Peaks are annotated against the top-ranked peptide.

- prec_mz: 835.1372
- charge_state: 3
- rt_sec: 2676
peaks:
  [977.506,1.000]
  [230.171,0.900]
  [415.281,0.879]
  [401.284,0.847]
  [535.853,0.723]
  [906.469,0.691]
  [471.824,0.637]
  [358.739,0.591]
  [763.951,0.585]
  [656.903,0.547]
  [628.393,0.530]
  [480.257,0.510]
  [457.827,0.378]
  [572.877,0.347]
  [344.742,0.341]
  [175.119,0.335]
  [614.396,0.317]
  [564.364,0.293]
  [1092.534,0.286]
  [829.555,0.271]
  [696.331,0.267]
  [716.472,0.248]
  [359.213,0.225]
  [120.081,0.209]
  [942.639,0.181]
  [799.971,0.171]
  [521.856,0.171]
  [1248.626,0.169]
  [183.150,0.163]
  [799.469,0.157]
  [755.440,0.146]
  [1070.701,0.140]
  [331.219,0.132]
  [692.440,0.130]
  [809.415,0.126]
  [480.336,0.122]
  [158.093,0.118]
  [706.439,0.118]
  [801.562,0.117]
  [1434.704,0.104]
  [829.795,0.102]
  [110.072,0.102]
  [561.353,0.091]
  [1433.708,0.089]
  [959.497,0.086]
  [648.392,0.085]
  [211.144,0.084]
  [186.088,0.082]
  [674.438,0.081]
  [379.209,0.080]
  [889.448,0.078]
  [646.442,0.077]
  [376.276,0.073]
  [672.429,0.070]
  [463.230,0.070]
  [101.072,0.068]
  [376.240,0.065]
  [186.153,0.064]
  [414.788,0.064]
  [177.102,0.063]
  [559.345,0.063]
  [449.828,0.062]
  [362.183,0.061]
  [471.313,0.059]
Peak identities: {"175.119": "y1 +R", "379.209": "y3 +GF", "480.257": "y4 +T", "696.331": "y6 +SE", "809.415": "y7 +L", "906.469": "y8 +P", "977.506": "y9 +A", "1092.534": "y10 +D", "1248.626": "y12 +GV", "1433.708": "y14 +GQ", "359.213": "b1 +[+229.1629]-E", "716.472": "b2 +K[+229.1629]", "358.739": "b2^2+", "829.555": "b3 +I", "415.281": "b3^2+", "942.639": "b4 +I", "471.824": "b4^2+", "1070.701": "b5 +Q", "535.853": "b5^2+", "564.364": "b6^2+ +G", "628.393": "b7^2+ +Q", "656.903": "b8^2+ +G", "706.439": "b9^2+ +V", "763.951": "b10^2+ +D", "799.469": "b11^2+ +A", "158.093": "y1-NH3", "362.183": "y3-NH3", "463.230": "y4-NH3", "889.448": "y8-NH3", "959.497": "y9-H2O", "648.392": "b8-NH3^2+", "755.440": "b10-NH3^2+", "331.219": "a1", "801.562": "a3", "183.150": "int(PL-CO)", "186.088": "int(QG)", "211.144": "int(PL)", "101.072": "Q immonium", "120.081": "F immonium", "230.171": "tag ion", "799.971": "b11^2+ isotope", "1434.704": "y14 isotope"}
Peptide: [+229.1629]-EK[+229.1629]IIQGQGVDAPLSETGFR
Confidence: firm, 99%
Not ruled out: none
Modifications: a TMT 6/10/11-plex tag on the N-terminus and a TMT 6/10/11-plex tag on K2
Molecular formula: C105[13C]8H185N27[15N]2O34
Calculated monoisotopic mass: 2502.3848 Da
Backbone bonds with an ion: 16 of 18
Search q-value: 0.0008
Protein match: Fructose-2,6-bisphosphatase TIGAR (Tigar, Q8BZA9)
Protein positions: 19-37
Measured neutral mass: 2502.390 Da

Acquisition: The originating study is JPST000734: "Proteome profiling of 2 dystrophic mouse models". Sample from Mus musculus. Recorded for this sample: strain: C57BL/6 background; material: tibialis anterior muscle; health: mixed: healthy and Duchenne muscular dystrophy models; time: 16 weeks of age; multiplexed genotypes: wild type, mdx, mdx52 (3 mice each); fraction: IEF fraction 56. The protein sample was treated with trypsin for digestion. Peptides were fragmented with HCD and the spectra were recorded on Q Exactive.